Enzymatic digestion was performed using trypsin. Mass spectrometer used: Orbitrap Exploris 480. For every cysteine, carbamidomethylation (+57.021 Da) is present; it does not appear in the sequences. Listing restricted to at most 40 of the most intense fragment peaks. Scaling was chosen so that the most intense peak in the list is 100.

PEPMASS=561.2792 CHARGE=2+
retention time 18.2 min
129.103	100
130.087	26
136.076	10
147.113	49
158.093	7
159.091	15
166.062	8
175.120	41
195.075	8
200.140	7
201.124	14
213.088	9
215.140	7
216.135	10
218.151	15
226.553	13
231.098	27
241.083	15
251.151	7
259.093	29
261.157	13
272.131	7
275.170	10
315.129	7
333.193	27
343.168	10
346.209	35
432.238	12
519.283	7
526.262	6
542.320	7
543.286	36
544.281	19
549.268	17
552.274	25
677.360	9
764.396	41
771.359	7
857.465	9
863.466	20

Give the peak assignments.
147.113: y_1 +K | 333.193: y_2 +W | 549.268: y_4 +SE | 677.360: y_5 +K | 764.396: y_6 +S | 863.466: y_7 +V | 432.238: y_7++ | 259.093: b_2 +EE | 129.103: y_1-H2O | 130.087: y_1-NH3 | 241.083: b_2-H2O | 771.359: b_7-H2O | 231.098: a_2 | 552.274: parent-H2O++ | 216.135: internal SK | 159.091: imm(W)

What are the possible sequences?
EEVSKSEWK, 99%

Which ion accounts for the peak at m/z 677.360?
The ion observed at m/z 677.360 is y_5. It represents the last 5 residues (KSEWK), charge 1+.

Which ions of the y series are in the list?
y1, y2, y4, y5, y6 and y7.

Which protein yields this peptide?
Type II secretory pathway, component PulD (Ferpe_1676, H9UDZ1), residues 1350 to 1358.